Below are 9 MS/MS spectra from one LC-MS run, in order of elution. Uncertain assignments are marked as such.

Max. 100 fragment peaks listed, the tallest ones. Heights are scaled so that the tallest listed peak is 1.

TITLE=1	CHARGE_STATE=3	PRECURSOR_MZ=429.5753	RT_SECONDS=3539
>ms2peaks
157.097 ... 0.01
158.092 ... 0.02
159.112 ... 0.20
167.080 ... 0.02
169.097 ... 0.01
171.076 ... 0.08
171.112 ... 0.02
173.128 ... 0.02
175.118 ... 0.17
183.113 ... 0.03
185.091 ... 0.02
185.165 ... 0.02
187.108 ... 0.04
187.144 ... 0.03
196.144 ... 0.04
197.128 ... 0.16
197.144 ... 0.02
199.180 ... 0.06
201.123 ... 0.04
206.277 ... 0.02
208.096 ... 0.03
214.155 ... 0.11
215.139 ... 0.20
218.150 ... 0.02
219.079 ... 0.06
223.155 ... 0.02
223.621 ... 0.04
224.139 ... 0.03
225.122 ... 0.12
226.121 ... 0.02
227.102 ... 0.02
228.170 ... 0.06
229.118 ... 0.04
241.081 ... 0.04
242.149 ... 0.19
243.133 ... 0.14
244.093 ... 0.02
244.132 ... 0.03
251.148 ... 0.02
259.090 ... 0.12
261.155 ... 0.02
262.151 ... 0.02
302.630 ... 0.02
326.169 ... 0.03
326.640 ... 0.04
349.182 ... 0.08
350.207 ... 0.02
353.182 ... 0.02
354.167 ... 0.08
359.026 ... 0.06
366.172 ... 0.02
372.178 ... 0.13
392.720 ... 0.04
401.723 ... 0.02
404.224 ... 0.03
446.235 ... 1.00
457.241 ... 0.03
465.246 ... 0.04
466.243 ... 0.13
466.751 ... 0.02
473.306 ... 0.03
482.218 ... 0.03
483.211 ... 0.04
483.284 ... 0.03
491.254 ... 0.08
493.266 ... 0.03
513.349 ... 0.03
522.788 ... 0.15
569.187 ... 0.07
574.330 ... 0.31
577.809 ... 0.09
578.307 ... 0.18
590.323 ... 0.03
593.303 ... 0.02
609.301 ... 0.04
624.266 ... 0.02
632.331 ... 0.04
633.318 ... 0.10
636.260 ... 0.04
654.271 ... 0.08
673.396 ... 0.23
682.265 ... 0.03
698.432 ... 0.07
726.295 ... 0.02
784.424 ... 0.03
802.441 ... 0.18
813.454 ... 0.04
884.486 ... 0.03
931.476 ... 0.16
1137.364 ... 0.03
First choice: IQLEEVKPSSR at M+1, probability 99%
Modified residues: none; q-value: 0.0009; Measured neutral mass: 1285.704 Da (M+1 peak)
Peak identities:
* 446.235 = y4+
* 574.330 = y5+
* 673.396 = y6+
* 215.139 = int. LE-CO
* 242.149 = b2+
* 578.307 = y10-NH3++
* 802.441 = y7+
* 175.118 = y1+
* 931.476 = y8+
* 522.788 = y9++
* 243.133 = int. LE
* 466.243 = y8++
* 372.178 = int. LEE
* 259.090 = int. EE
* 225.122 = b2-NH3+
* 214.155 = a2+
* 577.809 = y10-H2O++
* 354.167 = int. LEE-H2O
* 349.182 = y3+
* 228.170 = int. VK
* 392.720 = y7-H2O++
* 201.123 = int. EV-CO
* 223.621 = y4++
* 229.118 = int. EV
* 241.081 = int. EE-H2O
* 224.139 = b2-H2O+
* 457.241 = y8-H2O++
* 784.424 = y7-H2O+
* 401.723 = y7++
* 158.092 = y1-NH3+
* 262.151 = y2+
* 185.091 = int. PS
* 167.080 = int. PS-H2O
* 157.097 = int. PS-CO

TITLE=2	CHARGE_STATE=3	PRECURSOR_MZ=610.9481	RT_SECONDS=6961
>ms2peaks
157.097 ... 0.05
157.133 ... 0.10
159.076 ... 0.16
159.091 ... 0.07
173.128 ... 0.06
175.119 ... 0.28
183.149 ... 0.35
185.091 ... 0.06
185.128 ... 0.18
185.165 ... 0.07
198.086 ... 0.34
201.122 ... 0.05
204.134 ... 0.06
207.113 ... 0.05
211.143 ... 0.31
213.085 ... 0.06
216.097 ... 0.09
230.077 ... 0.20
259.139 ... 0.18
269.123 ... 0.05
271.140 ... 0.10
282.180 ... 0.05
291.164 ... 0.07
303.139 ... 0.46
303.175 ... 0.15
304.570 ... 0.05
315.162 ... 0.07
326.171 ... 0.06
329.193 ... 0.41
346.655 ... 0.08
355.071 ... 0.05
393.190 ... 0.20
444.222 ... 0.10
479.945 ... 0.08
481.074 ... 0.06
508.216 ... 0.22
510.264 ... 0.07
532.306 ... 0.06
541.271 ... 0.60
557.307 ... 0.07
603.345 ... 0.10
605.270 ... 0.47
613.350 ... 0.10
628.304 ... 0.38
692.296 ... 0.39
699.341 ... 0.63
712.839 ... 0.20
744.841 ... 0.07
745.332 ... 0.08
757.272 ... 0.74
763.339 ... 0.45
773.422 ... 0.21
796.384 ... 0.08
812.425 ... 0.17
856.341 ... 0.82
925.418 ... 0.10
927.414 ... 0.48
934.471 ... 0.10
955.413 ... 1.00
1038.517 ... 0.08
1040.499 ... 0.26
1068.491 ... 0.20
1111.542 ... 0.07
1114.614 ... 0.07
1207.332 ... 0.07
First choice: GGDLNYDVVIASPDAM[+15.9949]R + a sodium ion in place of a proton (+21.982 Da) (site open), probability 90%
Measured neutral mass: 1829.822 Da
Peak identities:
* 955.413 = b9+
* 856.341 = b8+
* 757.272 = b7+
* 699.341 = y7-CH4SO+
* 541.271 = y5-CH4SO+
* 927.414 = a9+
* 605.270 = y5+
* 303.139 = y5++
* 763.339 = y7+
* 329.193 = y3-CH4SO+
* 692.296 = y6+
* 628.304 = y6-CH4SO+
* 175.119 = y1+
* 1040.499 = a10+
* 508.216 = y4+
* 230.077 = b3+
* 393.190 = y3+
* 712.839 = y13-CH4SO++
* 1068.491 = b10+
* 185.128 = int. IA
* 812.425 = y8-CH4SO+
* 159.076 = int. AS
* 444.222 = y4-CH4SO+
* 157.133 = int. IA-CO
* 271.140 = y5-CH4SO++
* 745.332 = y7-H2O+
* 346.655 = y6++
* 744.841 = y13++
* 185.091 = int. SP
* 213.085 = int. PD
* 157.097 = int. SP-CO

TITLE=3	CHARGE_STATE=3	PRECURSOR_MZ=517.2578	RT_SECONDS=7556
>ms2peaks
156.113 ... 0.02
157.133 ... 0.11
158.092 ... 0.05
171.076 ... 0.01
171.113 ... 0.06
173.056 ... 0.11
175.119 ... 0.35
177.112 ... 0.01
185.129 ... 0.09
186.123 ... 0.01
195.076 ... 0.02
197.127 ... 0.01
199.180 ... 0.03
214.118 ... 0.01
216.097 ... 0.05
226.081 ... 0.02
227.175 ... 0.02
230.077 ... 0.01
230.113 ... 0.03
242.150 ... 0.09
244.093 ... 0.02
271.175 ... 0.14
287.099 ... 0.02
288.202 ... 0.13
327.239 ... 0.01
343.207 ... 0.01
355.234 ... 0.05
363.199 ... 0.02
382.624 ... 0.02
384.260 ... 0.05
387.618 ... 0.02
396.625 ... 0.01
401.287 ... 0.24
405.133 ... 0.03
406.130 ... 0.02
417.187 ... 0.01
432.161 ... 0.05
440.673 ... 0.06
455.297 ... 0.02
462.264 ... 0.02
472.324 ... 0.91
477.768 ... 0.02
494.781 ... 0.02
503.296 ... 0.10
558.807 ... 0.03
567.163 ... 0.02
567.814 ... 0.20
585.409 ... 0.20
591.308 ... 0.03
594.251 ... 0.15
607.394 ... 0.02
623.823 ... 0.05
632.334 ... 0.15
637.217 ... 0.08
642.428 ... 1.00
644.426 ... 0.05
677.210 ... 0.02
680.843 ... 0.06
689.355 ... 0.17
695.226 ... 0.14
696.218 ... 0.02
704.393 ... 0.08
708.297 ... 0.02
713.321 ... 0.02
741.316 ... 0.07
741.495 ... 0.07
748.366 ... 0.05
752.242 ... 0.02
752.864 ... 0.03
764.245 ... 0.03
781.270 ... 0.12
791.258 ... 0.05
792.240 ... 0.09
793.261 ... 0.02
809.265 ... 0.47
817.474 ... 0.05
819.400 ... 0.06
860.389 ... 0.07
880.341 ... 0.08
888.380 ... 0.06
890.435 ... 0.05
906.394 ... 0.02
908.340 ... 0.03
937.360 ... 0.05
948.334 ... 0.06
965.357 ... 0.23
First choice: GDNEEQNVGIALLR, carrying a sodium ion in place of a proton (+21.982 Da) at an undetermined site, probability 90%
Measured neutral mass: 1548.752 Da
Peak identities:
* 642.428 = y6+
* 472.324 = y4+
* 809.265 = b7+
* 175.119 = y1+
* 401.287 = y3+
* 965.357 = b9+
* 585.409 = y5+
* 567.814 = y10++
* 689.355 = y12++
* 632.334 = y11++
* 695.226 = b6+
* 271.175 = y2-NH3+
* 288.202 = y2+
* 781.270 = a7+
* 157.133 = int. IA-CO
* 173.056 = b2+
* 792.240 = b7-NH3+
* 242.150 = int. GIA
* 185.129 = int. IA
* 880.341 = a8+
* 741.495 = y7+
* 948.334 = b9-NH3+
* 680.843 = y12-NH3++
* 171.113 = int. GI
* 216.097 = int. NE-CO
* 158.092 = y1-NH3+
* 937.360 = a9+
* 791.258 = b7-H2O+
* 623.823 = y11-NH3++
* 384.260 = y3-NH3+
* 355.234 = int. GIAL
* 558.807 = y10-H2O++
* 908.340 = b8+
* 199.180 = int. LL-CO
* 677.210 = b6-H2O+
* 244.093 = int. NE
* 226.081 = int. NE-H2O
* 567.163 = b5+
* 287.099 = b3+
* 455.297 = y4-NH3+
* 227.175 = int. LL
* 186.123 = int. NV-CO
* 230.077 = int. DN
* 214.118 = int. NV

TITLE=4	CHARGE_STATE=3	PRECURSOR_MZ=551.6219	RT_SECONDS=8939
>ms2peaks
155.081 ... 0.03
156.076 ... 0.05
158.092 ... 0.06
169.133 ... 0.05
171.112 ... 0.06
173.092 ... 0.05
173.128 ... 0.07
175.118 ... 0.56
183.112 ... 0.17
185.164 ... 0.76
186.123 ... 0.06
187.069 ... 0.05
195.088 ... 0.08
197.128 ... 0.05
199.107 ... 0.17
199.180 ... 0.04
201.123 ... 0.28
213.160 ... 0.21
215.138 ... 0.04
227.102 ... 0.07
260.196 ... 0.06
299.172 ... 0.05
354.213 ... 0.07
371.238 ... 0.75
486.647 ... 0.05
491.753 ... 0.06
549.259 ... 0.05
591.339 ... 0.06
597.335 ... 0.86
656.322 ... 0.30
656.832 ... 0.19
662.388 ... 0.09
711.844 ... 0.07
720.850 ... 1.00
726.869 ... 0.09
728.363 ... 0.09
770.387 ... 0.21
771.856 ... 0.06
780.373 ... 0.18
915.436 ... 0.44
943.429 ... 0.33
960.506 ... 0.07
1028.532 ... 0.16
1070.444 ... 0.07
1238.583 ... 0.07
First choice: LVETLDSYIPEPVR plus a sodium ion in place of a proton (+21.982 Da), site not determined, probability 90%
Measured neutral mass: 1651.844 Da
Peak identities:
* 720.850 = y12++
* 597.335 = y5+
* 185.164 = a2+
* 371.238 = y3+
* 175.118 = y1+
* 915.436 = a8+
* 943.429 = b8+
* 656.322 = y11++
* 770.387 = y13++
* 213.160 = b2+
* 780.373 = b7+
* 199.107 = int. PE-CO
* 711.844 = y12-H2O++
* 354.213 = y3-NH3+
* 227.102 = int. PE
* 960.506 = y8+
* 186.123 = y3++
* 158.092 = y1-NH3+
* 169.133 = int. PV-CO
* 299.172 = y5++
* 549.259 = y9++
* 197.128 = int. PV
* 215.138 = int. TL

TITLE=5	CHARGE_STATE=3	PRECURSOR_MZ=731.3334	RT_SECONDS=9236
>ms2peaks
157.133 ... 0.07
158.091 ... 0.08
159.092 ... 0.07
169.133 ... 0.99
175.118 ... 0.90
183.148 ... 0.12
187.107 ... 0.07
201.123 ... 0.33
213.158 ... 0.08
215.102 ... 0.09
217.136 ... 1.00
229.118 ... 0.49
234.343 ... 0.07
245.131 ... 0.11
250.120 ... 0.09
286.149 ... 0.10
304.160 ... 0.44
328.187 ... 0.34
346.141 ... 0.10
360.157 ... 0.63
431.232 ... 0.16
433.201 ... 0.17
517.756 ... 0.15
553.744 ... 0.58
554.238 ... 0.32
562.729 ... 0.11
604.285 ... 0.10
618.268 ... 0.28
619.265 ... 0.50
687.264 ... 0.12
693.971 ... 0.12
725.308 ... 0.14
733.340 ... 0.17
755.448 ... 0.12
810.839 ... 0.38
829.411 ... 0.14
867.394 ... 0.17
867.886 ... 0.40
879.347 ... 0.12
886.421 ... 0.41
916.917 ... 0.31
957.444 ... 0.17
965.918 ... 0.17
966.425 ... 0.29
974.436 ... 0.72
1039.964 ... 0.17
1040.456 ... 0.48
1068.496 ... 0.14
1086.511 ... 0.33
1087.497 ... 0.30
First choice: IMDVLGNPIDEAGPIGEEER plus a calcium ion in place of two protons (+37.947 Da), site not determined, probability 90%
Measured neutral mass: 2190.978 Da
Peak identities:
* 217.136 = a2+
* 175.118 = y1+
* 974.436 = y18++
* 360.157 = b3+
* 619.265 = y5+
* 304.160 = y2+
* 886.421 = y8+
* 810.839 = y15++
* 328.187 = int. DVL
* 1086.511 = y10+
* 916.917 = y17++
* 966.425 = y18-NH3++ isotope
* 867.394 = y16++
* 433.201 = y3+
* 1039.964 = y19++
* 965.918 = y18-NH3++
* 725.308 = y13++
* 829.411 = y7+
* 1068.496 = y10-H2O+
* 245.131 = b2+
* 286.149 = y2-H2O+
* 346.141 = int. MDV
* 215.102 = int. DV
* 158.091 = y1-NH3+
* 213.158 = int. VL
* 187.107 = int. DV-CO

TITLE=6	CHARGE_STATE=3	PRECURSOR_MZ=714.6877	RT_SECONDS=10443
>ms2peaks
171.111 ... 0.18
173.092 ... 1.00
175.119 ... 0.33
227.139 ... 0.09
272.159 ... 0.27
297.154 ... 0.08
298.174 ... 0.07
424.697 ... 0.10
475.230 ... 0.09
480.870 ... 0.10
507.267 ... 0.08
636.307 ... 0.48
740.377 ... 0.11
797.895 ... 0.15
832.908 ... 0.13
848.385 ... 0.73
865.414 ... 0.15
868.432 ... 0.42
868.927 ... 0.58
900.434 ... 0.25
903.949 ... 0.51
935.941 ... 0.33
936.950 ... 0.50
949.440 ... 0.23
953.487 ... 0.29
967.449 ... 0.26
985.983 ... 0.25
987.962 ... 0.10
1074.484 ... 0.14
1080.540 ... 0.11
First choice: TAVAAADVVM[+15.9949]ILTPDEFQGR with a sodium ion in place of a proton (+21.982 Da); the site is not settled, probability 90%
Measured neutral mass: 2141.041 Da
Peak identities:
* 173.092 = b2+
* 848.385 = y7+
* 868.927 = y16-CH4SO++ isotope
* 903.949 = y17-CH4SO++
* 636.307 = y5+
* 868.432 = y16-CH4SO++
* 935.941 = y17++
* 175.119 = y1+
* 272.159 = b3+
* 967.449 = b10+
* 900.434 = y16++
* 949.440 = y8+
* 171.111 = int. AV
* 1080.540 = b11+
* 424.697 = y7++
* 507.267 = y4+

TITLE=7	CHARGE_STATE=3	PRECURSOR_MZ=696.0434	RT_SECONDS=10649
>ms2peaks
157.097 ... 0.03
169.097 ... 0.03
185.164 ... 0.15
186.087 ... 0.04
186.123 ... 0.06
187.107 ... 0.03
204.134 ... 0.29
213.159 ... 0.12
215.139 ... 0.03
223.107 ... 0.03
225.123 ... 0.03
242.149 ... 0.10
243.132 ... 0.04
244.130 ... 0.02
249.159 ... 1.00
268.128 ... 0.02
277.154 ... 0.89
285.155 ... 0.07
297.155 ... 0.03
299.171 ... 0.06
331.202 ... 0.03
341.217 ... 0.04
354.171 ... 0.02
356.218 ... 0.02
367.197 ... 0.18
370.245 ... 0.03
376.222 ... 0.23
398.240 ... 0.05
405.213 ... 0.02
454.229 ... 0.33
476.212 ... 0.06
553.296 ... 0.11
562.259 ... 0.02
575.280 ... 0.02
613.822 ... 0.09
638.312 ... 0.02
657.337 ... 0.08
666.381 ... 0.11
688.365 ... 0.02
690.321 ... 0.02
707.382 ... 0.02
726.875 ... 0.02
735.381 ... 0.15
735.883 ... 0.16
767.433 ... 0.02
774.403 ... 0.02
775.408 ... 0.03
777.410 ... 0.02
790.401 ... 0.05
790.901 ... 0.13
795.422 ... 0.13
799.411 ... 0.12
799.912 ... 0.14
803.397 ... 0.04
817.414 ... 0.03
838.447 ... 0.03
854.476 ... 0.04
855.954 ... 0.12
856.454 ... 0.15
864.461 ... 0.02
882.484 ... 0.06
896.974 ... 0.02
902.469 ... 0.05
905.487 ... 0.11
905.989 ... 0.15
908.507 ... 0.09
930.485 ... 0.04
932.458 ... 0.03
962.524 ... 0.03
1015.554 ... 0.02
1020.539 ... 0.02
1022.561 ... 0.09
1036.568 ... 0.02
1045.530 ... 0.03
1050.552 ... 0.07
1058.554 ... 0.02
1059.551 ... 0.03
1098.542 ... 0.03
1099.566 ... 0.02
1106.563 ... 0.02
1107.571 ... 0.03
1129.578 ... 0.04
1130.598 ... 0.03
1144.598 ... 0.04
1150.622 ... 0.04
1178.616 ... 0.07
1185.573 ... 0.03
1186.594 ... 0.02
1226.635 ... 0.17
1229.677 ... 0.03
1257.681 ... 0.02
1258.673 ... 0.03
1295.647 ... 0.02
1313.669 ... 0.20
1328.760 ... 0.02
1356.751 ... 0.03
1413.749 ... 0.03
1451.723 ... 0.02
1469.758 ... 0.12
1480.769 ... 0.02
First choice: none found
Measured neutral mass: 2085.108 Da

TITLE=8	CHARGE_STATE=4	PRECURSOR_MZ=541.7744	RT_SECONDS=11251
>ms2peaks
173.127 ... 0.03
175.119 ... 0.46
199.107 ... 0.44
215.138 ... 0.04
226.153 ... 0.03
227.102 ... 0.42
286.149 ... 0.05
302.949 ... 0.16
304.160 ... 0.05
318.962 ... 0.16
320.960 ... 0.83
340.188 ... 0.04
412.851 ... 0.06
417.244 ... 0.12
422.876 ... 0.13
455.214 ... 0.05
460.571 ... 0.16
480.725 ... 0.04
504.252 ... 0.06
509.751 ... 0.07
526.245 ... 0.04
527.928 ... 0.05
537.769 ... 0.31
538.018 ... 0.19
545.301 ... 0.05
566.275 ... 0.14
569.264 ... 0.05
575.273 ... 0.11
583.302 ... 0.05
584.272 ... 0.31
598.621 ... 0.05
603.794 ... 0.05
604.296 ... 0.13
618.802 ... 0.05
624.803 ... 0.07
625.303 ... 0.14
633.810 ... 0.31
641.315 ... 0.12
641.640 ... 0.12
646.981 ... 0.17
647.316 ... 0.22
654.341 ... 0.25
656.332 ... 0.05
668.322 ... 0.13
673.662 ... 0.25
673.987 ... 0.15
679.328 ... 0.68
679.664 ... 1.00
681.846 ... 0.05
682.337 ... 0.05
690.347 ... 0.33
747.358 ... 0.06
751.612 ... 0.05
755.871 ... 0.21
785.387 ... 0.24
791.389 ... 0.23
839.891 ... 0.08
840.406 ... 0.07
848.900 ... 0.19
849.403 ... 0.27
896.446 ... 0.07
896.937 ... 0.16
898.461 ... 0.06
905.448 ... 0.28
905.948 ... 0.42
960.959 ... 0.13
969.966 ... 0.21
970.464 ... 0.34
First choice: no confident match
Measured neutral mass: 2163.068 Da

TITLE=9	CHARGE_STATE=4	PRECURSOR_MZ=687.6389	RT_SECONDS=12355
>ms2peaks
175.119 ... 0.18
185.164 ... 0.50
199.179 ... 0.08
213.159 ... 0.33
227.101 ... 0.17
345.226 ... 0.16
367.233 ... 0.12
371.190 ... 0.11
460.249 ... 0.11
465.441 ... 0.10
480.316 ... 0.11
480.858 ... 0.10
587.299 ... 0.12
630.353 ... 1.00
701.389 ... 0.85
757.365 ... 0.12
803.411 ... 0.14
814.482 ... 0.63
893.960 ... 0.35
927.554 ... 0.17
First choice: IVATLGPASNSPEVLEQLILAGIDVAR at M+1, probability 90%
Modified residues: none; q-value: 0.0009; Measured neutral mass: 2746.526 Da (M+1 peak)
Peak identities:
* 630.353 = y6+
* 701.389 = y7+
* 814.482 = y8+
* 185.164 = a2+
* 213.159 = b2+
* 175.119 = y1+
* 227.101 = int. PE
* 927.554 = y9+
* 345.226 = y3+
* 367.233 = b4-H2O+
* 371.190 = int. LEQ
* 460.249 = y4+
* 480.316 = b5-H2O+

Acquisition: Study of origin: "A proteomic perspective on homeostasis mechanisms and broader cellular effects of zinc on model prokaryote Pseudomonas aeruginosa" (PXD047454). Taxon: Pseudomonas aeruginosa PAO1. enzyme=trypsin. Instrument = Q Exactive.